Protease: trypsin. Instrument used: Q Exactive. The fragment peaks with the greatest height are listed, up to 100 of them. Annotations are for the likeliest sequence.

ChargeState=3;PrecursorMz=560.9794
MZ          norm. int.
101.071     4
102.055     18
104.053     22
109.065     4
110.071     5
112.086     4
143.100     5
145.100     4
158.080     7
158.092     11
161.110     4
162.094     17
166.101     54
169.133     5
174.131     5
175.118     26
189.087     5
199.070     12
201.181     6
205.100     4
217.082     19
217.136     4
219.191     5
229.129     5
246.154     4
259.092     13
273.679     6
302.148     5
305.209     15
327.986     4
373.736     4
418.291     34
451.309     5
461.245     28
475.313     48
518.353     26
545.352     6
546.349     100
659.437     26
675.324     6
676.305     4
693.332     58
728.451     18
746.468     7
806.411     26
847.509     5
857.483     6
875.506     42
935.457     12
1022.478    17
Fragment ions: 546.349 b(3) | 693.332 y(6) | 475.313 b(2) | 875.506 b(6) | 418.291 b(1) | 461.245 y(4) | 659.437 b(4) | 806.411 y(7) | 518.353 a(3) | 175.118 y(1) | 104.053 imm(M) | 217.082 SE internal | 728.451 b(5)-H2O | 102.055 imm(E) | 1022.478 y(9) | 305.209 intact tag | 935.457 y(8) | 199.070 SE-H2O internal | 158.092 y(1)-NH3 | 746.468 b(5) | 857.483 b(6)-H2O | 675.324 y(6)-H2O | 229.129 y(2)-NH3 | 189.087 TS internal | 847.509 a(6) | 112.086 imm(R-NH3) | 676.305 y(6)-NH3 | 246.154 y(2) | 101.071 imm(Q)
Top candidate: (+304.21)-LGAISELMTSQAR - 0.99
Share of listed intensity explained: 78% | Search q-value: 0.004 | Protein: Apolipoprotein E (A0A2P1C6N5) | Order taken from the database: M8-T9, S10-Q11